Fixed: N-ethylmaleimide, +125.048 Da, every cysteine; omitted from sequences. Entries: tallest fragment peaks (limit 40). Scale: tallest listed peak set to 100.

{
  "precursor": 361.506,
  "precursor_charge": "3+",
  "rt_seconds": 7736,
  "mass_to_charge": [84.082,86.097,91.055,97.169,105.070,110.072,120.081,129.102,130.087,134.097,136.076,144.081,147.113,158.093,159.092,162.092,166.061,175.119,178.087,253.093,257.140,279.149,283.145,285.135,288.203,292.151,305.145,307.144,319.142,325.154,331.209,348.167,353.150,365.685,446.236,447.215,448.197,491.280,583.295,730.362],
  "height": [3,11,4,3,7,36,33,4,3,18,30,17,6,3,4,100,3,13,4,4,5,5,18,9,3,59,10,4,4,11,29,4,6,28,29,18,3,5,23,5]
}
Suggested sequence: [+42.0106]-FYFHDGVR, probability 85%
Mods: acetylation on the N-terminus | Theoretical neutral mass: 1081.4981 Da | Share of listed intensity explained: 80% | Backbone bonds with an ion: 6 of 7 | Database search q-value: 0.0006 | Source protein: FI07923p (Karybeta3, Q9VN44) | Residues: 714-721 | Species: Drosophila melanogaster
Fragment assignments: 110.072 = immonium H | 120.081 = immonium F | 136.076 = immonium Y | 158.093 = y_1-NH3 | 162.092 = a_1 | 175.119 = y_1 | 253.093 = int HD | 257.140 = int FH-CO | 283.145 = y_5-H2O++ | 285.135 = int FH | 292.151 = y_5++ | 319.142 = b_4++ | 325.154 = a_2 | 331.209 = y_3 | 353.150 = b_2 | 365.685 = y_6++ | 446.236 = y_4 | 447.215 = y_7++ | 448.197 = int YFH | 583.295 = y_5 | 730.362 = y_6

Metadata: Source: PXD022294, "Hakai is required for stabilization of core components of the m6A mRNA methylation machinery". The sample was prepared from Drosophila melanogaster. Recorded for this sample: strain: S2R+; material: cells; genotype: control knockdown (lacZ dsRNA). Digestion: trypsin. The peptide ions were fragmented by HCD; the mass spectrometer was Q Exactive Plus.